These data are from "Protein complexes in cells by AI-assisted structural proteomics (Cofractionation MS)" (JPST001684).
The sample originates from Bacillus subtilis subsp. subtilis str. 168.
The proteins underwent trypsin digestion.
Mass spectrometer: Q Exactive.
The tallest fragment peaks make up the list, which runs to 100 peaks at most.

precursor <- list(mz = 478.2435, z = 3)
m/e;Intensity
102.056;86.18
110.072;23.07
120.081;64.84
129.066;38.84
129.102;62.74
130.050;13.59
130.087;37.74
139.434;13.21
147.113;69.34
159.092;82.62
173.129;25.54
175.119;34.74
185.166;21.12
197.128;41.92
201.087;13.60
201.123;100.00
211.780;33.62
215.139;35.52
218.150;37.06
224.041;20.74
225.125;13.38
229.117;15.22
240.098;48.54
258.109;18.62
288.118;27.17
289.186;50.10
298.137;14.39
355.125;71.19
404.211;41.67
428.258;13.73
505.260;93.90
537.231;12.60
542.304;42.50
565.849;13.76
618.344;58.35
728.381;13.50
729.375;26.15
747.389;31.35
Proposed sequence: EQDLSIELTDAAK [near certain]
Modifications: none
Theoretical neutral mass: 1431.7093 Da
Error: -0.4 ppm
Explained intensity: 65%
Cleavages seen: 8 of 12
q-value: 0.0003
Organism: Bacillus subtilis
Stretches of unproven order: E1-Q2, D3-I6
Labelled peaks: 147.113: y1, 218.150: y2, 289.186: y3, 404.211: y4, 505.260: y5, 618.344: y6, 747.389: y7, 258.109: b2, 129.102: y1-H2O, 130.087: y1-NH3, 201.123: y2-NH3, 729.375: y7-H2O, 240.098: b2-H2O, 355.125: b3-H2O, 102.056: a1, 197.128: internal LT-H2O, 215.139: internal LT, 229.117: internal DL, 288.118: internal TDA